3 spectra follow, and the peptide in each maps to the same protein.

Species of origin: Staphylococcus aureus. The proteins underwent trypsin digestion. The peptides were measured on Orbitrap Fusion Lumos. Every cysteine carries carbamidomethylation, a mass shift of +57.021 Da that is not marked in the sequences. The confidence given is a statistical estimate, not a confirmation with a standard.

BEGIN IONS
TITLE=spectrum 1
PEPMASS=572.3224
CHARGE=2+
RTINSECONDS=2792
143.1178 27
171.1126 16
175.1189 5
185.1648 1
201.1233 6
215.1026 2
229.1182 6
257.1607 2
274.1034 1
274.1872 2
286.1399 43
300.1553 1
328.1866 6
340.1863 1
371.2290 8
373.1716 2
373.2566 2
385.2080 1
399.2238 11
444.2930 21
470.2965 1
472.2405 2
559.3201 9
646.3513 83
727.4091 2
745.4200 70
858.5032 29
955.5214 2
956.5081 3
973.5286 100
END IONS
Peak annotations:
175.1189,y1 +R
274.1872,y2 +V
373.2566,y3 +V
444.2930,y4 +A
559.3201,y5 +D
646.3513,y6 +S
745.4200,y7 +V
858.5032,y8 +L
973.5286,y9 +D
171.1126,b2 +AV
286.1399,b3 +D
399.2238,b4 +L
257.1607,y2-NH3
727.4091,y7-H2O
955.5214,y9-H2O
956.5081,y9-NH3
143.1178,a2
371.2290,a4
201.1233,internal DL-CO
215.1026,internal VD
229.1182,internal DL
274.1034,internal SDA
328.1866,internal VDL
373.1716,internal VSDA
385.2080,internal DAVV
Best match: AVDLVSDAVVR, firm, 99%

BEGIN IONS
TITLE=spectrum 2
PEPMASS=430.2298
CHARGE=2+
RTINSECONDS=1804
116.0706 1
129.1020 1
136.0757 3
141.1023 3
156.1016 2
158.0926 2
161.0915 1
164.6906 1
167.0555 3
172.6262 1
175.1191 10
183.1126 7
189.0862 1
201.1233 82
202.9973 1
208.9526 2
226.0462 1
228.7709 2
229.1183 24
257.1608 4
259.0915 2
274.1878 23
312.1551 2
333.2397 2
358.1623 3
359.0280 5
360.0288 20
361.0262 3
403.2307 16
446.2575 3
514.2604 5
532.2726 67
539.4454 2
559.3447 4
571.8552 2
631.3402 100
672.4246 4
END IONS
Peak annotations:
175.1191,y1 +R
274.1878,y2 +V
403.2307,y3 +E
532.2726,y4 +E
631.3402,y5 +V
229.1183,b2 +DL
158.0926,y1-NH3
257.1608,y2-NH3
514.2604,y4-H2O
201.1233,a2
259.0915,internal EE
358.1623,internal VEE
Best match: DLVEEVR, firm, 99%

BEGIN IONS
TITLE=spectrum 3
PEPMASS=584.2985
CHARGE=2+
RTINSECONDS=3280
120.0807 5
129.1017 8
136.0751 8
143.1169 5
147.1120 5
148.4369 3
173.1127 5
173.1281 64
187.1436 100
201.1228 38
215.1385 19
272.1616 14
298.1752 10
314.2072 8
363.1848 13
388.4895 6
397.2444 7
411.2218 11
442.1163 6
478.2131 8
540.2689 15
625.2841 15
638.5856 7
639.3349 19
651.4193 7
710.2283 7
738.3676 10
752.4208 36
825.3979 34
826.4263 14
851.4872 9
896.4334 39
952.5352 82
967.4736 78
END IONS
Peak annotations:
147.1120,y1 +K
363.1848,y3 +SE
478.2131,y4 +D
625.2841,y5 +F
738.3676,y6 +L
825.3979,y7 +S
896.4334,y8 +A
967.4736,y9 +A
201.1228,b2 +SL
272.1616,b3 +A
129.1017,y1-H2O
173.1281,a2
120.0807,Imm-F
Best match: SLAASLFDSEK, firm, 99%

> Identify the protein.
Chaperone protein ClpB (clpB, Q99VB5).

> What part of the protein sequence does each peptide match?
DLVEEVR (166-172), AVDLVSDAVVR (580-590), SLAASLFDSEK (621-631).

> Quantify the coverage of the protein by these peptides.
They cover 29 of 869 residues (3%).